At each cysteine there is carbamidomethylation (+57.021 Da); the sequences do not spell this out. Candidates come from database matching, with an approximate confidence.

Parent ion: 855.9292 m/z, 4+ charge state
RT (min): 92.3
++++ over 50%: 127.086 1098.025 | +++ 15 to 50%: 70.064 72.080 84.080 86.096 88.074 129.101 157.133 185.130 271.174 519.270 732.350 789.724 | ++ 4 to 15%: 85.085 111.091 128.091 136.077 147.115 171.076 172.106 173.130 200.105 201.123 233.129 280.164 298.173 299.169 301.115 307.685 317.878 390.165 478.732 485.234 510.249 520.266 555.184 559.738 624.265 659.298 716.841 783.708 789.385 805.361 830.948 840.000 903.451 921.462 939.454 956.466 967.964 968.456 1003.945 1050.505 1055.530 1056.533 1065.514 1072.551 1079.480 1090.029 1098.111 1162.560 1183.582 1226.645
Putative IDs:
1. IANGESSPVTVK(carb)PYELEQFGDLERDEIVDK (confidence 40%)
Peak annotations:
- 70.064: immonium P
- 72.080: immonium V
- 84.080: immonium K-NH3
- 85.085: immonium K-NH3 M+1
- 86.096: immonium L/I
- 129.101: y1-H2O
- 136.077: immonium Y
- 147.115: y1
- 157.133: a2
- 173.130: internal VT-CO
- 185.130: b2
- 201.123: internal VT
- 271.174: a3
- 280.164: internal PVT-H2O
- 298.173: internal PVT
- 299.169: b3
- 301.115: internal NGE
- 390.165: internal PYE
- 485.234: b5
- 659.298: b7
- 732.350: y18 3+
- 789.385: y19 3+
- 789.724: y19 3+ M+1
- 903.451: y15 2+
- 921.462: y23 3+
- 939.454: b10-NH3
- 956.466: b10
- 967.964: y16 2+
- 1055.530: b11
- 1056.533: b11 M+1
- 1098.025: y18 2+
- 1183.582: y19 2+
- 1226.645: b12

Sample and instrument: Sample: Haloferax mediterranei ATCC 33500. Sample details: strain: R-4 (ATCC 33500); material: membrane fraction (detergent micelles); genotype: wild type; treatment: anaerobic with 50 mM nitrate (denitrifying); time: 6 days anaerobic incubation; medium: 20% salt water with 0.5% yeast extract; extract: Triton X-100 solubilised membrane proteins; method: reversed-phase peptide LC, positive ESI QTOF, Auto MS/MS. The proteins had been digested by trypsin. Frag. method: CID.